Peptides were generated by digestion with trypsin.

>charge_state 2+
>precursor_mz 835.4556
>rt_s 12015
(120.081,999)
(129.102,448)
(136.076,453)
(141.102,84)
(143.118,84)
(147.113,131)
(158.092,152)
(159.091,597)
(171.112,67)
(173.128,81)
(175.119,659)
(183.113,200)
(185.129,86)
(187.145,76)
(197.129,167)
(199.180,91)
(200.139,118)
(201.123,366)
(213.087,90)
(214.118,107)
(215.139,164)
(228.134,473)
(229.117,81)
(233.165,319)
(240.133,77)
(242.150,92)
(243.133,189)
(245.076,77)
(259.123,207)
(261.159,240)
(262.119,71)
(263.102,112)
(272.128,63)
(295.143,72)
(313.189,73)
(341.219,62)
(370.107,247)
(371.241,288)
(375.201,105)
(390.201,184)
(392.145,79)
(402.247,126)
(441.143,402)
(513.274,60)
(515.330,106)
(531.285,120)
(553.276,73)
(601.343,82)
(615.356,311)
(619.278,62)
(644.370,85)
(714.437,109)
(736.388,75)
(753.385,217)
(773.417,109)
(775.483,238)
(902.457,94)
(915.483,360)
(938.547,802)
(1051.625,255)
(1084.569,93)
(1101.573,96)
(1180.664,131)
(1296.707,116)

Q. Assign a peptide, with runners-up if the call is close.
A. LNFDEIYFINLLR
Match confidence: highly likely, 90%
Also possible: -

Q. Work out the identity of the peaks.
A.
120.081,immonium F
136.076,immonium Y
158.092,y1-NH3
175.119,y1
200.139,a2
228.134,b2
341.219,int(INL)
375.201,b3
392.145,int(FDE)
515.330,y4
619.278,b5
775.483,y6
938.547,y7
1051.625,y8
1180.664,y9

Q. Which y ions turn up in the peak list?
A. y1, y4, y6, y7, y8 and y9.

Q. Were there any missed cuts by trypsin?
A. Count: 0.